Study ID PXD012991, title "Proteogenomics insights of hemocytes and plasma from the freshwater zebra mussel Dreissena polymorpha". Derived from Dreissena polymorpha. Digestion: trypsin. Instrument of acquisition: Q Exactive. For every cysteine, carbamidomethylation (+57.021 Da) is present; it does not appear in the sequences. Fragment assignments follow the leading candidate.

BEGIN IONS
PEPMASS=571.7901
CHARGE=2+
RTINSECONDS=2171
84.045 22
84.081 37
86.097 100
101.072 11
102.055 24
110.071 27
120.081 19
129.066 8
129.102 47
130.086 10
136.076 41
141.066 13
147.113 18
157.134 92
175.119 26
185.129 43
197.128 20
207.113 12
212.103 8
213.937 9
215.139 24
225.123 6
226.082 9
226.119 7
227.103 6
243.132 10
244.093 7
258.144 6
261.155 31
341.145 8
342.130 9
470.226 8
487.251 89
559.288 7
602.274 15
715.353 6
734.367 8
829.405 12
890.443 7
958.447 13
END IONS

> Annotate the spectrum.
84.045: imm. E-H2O
84.081: imm. K-NH3
86.097: imm. L/I
102.055: imm. E
129.102: y(1)-H2O
130.086: y(1)-NH3
147.113: y(1)
157.134: a(2)
185.129: b(2)
215.139: internal-LE-CO
225.123: internal-LE-H2O
226.082: internal-EN-H2O
227.103: internal-PE
243.132: internal-LE
244.093: internal-EN
261.155: y(2)
341.145: internal-PEN
342.130: internal-DPE
470.226: y(4)-NH3
487.251: y(4)
602.274: y(5)
829.405: y(7)
958.447: y(8)

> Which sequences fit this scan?
ALENIDPENK
Confidence in the match: confident, 99%

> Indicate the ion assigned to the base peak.
At m/z 86.097: imm. L/I, corresponding to the immonium ion of leucine or isoleucine.

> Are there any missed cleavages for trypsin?
There are none.